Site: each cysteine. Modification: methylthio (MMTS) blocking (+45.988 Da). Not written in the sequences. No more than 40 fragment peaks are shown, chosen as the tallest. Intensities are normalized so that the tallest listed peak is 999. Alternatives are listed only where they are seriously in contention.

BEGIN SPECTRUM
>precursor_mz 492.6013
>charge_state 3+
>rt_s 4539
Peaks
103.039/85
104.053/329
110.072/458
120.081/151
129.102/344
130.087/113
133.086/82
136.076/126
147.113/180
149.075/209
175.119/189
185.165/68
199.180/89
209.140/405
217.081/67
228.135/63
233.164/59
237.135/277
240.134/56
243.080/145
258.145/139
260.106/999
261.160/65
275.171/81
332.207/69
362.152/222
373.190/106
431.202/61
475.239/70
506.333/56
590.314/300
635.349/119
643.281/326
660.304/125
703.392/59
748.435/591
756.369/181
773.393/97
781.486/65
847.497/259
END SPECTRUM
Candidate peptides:
- QYRPDIISEVQK [probable]
Monoisotopic mass: 1474.7780 Da
Backbone bonds with an ion: 5 of 11
Organism: Saccharomyces cerevisiae
Precursor neutral mass: 1474.782 Da
Order not fixed by the main ion series: Q1-D5, S8-V10
Peak annotations: y1-H2O (129.102), b5-NH3 (643.281), y5 (590.314), b6-NH3 (756.369), y1 (147.113), y2-NH3 (258.145), imm. Y (136.076), b5 (660.304), y1-NH3 (130.087), b6 (773.393), y2 (275.171), b3-NH3 (431.202), y6 (703.392)

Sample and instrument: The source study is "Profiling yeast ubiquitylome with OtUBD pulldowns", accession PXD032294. The sample under study is from Saccharomyces cerevisiae. Protease used: trypsin. Mass spectrometer used: Q Exactive.